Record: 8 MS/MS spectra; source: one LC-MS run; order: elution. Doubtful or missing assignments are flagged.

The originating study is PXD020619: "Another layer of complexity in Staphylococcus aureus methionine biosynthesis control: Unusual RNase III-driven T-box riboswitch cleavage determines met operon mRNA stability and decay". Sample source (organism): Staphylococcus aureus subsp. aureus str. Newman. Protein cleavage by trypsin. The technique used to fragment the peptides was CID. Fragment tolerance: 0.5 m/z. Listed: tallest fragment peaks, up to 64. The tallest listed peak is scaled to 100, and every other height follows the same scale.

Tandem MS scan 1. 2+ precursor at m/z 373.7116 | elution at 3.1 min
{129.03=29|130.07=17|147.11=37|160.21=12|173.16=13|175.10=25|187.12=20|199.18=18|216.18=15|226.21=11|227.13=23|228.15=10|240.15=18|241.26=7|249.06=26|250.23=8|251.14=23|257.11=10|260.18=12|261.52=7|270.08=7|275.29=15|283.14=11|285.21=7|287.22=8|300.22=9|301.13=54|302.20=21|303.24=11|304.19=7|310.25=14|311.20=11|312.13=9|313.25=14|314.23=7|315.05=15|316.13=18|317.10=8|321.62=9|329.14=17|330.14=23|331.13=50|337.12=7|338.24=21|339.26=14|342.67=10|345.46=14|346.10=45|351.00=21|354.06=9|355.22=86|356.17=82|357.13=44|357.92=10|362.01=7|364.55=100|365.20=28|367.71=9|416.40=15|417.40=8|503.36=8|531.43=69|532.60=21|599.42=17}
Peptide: no confident match

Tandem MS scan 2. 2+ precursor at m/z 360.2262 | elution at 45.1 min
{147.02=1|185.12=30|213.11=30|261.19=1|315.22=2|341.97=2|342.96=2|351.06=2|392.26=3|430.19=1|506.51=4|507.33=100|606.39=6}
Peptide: VLVGGFK (0.60)
Labelled peaks:
y5: 507.33
a2: 185.12
b2: 213.11
y1: 147.02

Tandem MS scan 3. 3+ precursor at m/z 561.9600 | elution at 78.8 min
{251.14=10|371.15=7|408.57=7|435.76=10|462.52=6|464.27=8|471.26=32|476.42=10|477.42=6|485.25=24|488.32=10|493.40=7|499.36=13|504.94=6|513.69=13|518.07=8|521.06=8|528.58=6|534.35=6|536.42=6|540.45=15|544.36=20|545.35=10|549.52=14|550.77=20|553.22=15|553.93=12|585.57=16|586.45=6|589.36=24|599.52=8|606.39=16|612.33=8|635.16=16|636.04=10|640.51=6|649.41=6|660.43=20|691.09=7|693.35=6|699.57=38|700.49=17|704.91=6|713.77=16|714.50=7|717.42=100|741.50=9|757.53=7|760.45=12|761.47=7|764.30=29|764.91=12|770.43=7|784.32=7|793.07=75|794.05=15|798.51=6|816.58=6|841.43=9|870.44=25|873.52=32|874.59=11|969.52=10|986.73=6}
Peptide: not identified

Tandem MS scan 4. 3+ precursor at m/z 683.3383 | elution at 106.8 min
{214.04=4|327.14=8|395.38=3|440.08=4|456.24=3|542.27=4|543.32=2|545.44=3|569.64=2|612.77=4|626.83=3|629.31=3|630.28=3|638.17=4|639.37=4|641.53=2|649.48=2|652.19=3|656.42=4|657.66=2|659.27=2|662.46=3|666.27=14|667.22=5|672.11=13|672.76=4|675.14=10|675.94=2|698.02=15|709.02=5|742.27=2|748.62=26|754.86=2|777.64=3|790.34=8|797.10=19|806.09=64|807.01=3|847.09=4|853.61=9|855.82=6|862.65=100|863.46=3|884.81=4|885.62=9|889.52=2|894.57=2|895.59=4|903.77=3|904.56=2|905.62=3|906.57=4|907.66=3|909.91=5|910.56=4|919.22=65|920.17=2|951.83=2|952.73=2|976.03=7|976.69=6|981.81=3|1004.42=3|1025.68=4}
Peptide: unidentified

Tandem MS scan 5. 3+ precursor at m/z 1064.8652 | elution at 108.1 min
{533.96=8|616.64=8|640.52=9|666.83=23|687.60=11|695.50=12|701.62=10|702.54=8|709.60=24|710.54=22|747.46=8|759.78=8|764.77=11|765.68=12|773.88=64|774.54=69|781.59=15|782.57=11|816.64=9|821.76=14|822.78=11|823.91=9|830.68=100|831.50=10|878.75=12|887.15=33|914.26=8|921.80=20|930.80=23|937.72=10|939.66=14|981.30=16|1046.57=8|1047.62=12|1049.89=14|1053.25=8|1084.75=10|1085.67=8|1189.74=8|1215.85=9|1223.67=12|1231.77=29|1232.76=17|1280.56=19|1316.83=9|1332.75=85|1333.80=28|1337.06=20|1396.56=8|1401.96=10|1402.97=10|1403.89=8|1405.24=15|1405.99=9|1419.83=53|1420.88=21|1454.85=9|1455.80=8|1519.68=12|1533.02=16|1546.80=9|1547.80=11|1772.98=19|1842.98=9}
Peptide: no reliable match

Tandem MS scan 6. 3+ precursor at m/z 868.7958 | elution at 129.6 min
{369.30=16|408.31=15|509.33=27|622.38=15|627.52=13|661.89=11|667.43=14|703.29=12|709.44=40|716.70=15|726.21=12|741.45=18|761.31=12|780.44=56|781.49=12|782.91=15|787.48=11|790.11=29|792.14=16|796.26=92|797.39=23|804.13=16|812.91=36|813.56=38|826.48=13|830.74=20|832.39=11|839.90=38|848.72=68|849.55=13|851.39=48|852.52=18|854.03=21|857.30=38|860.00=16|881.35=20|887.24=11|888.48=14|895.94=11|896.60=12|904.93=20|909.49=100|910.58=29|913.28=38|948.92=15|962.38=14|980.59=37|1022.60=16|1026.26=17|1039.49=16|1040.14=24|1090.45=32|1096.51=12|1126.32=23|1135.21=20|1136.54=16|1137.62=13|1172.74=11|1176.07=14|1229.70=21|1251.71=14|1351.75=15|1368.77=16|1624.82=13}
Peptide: none found

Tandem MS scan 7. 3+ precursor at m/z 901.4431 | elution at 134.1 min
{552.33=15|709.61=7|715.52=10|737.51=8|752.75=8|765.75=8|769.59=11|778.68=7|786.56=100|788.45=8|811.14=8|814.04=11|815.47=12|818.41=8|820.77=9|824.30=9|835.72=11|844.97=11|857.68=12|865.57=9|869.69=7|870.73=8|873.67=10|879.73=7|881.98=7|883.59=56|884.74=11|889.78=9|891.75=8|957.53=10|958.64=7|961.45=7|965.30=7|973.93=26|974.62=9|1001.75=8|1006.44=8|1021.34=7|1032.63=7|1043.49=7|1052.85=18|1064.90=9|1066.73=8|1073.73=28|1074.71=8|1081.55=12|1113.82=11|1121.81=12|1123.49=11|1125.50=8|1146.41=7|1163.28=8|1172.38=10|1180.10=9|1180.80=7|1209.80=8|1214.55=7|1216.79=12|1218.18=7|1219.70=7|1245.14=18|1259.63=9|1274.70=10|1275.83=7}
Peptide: no peptide assigned

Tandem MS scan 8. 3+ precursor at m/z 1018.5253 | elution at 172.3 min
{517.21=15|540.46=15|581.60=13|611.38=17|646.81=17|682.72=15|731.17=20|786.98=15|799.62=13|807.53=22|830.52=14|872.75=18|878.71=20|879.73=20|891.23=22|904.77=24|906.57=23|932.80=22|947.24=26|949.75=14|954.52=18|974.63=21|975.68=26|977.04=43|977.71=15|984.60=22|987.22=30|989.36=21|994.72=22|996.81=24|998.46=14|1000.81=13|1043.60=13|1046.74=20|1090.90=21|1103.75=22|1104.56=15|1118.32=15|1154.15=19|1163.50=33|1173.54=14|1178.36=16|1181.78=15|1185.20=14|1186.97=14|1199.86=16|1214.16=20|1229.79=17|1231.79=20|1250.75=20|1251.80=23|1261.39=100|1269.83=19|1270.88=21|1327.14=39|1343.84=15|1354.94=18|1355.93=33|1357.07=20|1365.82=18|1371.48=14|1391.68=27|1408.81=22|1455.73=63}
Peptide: none found